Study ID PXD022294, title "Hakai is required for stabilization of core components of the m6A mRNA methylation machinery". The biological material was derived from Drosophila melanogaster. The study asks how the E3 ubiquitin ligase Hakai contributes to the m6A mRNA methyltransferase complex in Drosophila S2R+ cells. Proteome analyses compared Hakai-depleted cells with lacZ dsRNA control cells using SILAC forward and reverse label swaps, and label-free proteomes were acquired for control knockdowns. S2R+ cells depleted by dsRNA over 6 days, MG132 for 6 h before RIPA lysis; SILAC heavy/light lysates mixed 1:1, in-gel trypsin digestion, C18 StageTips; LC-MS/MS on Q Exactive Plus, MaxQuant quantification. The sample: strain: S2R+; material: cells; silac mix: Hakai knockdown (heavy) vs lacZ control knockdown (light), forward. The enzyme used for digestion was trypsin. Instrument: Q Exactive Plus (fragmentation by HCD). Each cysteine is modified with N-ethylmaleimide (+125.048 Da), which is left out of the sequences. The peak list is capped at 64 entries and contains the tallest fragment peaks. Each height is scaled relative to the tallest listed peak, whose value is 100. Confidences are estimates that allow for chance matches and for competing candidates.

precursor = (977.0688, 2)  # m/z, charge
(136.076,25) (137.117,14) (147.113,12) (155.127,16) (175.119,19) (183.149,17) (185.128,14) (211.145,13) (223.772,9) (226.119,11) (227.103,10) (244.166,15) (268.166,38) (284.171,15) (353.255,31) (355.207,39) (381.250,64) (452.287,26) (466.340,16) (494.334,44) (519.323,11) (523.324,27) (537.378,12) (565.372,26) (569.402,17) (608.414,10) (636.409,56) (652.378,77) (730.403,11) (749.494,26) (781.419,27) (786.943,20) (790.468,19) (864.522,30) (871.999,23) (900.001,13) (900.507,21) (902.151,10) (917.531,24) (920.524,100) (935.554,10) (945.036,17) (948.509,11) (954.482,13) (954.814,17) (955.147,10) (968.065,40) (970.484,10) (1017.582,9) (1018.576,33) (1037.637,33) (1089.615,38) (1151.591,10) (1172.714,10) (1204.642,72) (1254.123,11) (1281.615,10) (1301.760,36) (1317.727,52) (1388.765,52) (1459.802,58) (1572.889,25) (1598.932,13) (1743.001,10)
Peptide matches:
1. IPGLLAALDATK[Label:13C(6)15N(2)]EPSIAEK[Label:13C(6)15N(2)] (0.99)
Molecular formula: C75[13C]12H149N17[15N]4O28
Monoisotopic mass: 1952.1165 Da
Precursor error: +3.4 ppm
Share of listed intensity explained: 81%
Neutral mass: 1952.123 Da
Residues the ladder does not order: P14-I16
Peak labels:
  137.117 y(1)-H2O+
  155.127 y(1)+
  183.149 a(2)+
  185.128 int(LA)
  211.145 b(2)+
  227.103 int(EP)
  268.166 b(3)+
  284.171 y(2)+
  353.255 a(4)+
  355.207 y(3)+
  381.250 b(4)+
  452.287 int(PGLLA)
  466.340 a(5)+
  494.334 b(5)+
  523.324 int(PGLLAA)
  537.378 a(6)+
  565.372 b(6)+
  608.414 a(7)+
  636.409 b(7)+
  652.378 y(6)+
  730.403 y(14)++
  749.494 b(8)+
  781.419 y(7)+
  786.943 y(15)++
  864.522 b(9)+
  871.999 y(17)++
  900.001 b(18)++
  900.507 y(8)-NH3+
  917.531 y(8)+
  920.524 y(18)++
  935.554 b(10)+
  968.065 precursor-H2O++
  1018.576 y(9)+
  1089.615 y(10)+
  1172.714 b(12)+
  1204.642 y(11)+
  1301.760 b(13)+
  1317.727 y(12)+
  1388.765 y(13)+
  1459.802 y(14)+
  1572.889 y(15)+
  1598.932 b(16)+
  1743.001 y(17)+